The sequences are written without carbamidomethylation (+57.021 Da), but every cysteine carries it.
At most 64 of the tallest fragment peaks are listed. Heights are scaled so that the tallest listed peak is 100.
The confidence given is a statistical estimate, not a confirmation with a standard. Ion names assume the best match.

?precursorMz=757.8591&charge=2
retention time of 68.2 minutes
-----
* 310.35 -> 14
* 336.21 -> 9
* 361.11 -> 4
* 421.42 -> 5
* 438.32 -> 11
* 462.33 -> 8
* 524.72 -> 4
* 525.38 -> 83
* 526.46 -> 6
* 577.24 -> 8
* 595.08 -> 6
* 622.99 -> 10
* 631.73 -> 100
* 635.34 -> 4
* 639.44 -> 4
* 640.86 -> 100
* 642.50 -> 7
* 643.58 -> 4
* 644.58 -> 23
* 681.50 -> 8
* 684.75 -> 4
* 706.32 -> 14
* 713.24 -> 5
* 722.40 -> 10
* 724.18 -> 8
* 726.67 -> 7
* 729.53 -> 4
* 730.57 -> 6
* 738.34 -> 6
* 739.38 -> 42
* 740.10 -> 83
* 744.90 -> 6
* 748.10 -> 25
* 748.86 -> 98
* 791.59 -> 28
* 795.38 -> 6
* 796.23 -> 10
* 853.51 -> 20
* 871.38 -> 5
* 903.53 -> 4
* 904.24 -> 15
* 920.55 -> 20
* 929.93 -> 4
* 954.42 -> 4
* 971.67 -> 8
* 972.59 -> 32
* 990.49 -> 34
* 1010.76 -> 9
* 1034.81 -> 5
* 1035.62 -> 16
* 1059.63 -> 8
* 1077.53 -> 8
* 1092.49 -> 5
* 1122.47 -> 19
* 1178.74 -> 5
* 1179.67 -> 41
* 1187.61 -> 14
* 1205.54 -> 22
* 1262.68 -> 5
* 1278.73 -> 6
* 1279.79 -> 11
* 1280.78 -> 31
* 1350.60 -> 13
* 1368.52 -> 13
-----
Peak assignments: 644.58 y5, 791.59 y6 +F, 920.55 y7 +E, 1035.62 y8 +D, 1122.47 y9 +S, 1179.67 y10 +G, 1280.78 y11 +T, 640.86 y11^2, 722.40 y12^2 +Y, 336.21 b3 +AYT, 724.18 b7, 871.38 b8 +F, 903.53 y7-17, 1262.68 y11-18, 462.33 b5-18, 577.24 b6-18, 706.32 b7-18, 853.51 b8-18, 748.86 prec-18^2
Hits:
- AYTGSDEFLSQYK(+6) - very strong
Mods: a heavy SILAC label on K13 | Chemical formula: C62[13C]6H97N15O24 | Calculated monoisotopic mass: 1513.7032 Da | Error: +0.3 ppm | Intensity explained: 40% | Bond coverage: 8 of 12 | From protein: U3 small nucleolar RNA-associated protein 8 (UTP8, P53276) | Order not fixed by the main ion series: L9-K13

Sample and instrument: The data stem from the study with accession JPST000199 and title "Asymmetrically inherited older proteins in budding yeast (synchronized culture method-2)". The biological material was derived from Saccharomyces cerevisiae. Sample conditions: run type: fraction series; material: mother cells; time: one synchronized cell cycle from virgin G1 cells; fraction: 4. Proteins were digested with trypsin. Instrument for these spectra: LTQ Orbitrap. Expect fragment mass errors of up to 0.5 m/z.